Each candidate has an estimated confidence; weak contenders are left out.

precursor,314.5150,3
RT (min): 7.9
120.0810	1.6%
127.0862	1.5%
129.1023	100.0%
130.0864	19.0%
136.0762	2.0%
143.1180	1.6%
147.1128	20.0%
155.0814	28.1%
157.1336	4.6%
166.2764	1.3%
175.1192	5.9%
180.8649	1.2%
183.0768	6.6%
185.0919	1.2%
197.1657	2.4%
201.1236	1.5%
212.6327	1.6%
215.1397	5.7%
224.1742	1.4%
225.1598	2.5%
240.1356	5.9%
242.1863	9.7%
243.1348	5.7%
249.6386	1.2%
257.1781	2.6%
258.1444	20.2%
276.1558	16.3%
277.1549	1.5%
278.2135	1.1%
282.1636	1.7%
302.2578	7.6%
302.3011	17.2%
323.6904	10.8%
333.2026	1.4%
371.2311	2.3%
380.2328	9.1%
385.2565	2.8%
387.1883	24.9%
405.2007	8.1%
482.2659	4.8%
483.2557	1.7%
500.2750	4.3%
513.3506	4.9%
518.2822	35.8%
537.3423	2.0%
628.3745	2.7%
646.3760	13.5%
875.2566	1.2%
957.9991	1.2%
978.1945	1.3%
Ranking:
* [Gln->pyro-Glu]-QKLAELEK	98%
Modifications: cyclisation to pyroglutamate on the N-terminus | Monoisotopic mass: 940.5229 Da | Error: +0.2 ppm | Matched intensity: 52% | Bonds covered: 5 of 7 | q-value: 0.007 | Species: Homo sapiens | Neutral mass: 940.523 Da
Identified fragments:
129.10 → y1-H2O
130.09 → y1-NH3
147.11 → y1
212.63 → b4^2
240.14 → b2
258.14 → y2-H2O
276.16 → y2
277.15 → b5^2
371.23 → y3-H2O
500.28 → y4-H2O
518.28 → y4

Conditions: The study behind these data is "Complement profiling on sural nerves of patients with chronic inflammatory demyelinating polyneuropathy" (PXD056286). Sample: Homo sapiens. Sample details: material: sural nerve. The digestion used trypsin. Fragmentation: HCD; instrument: Q Exactive HF.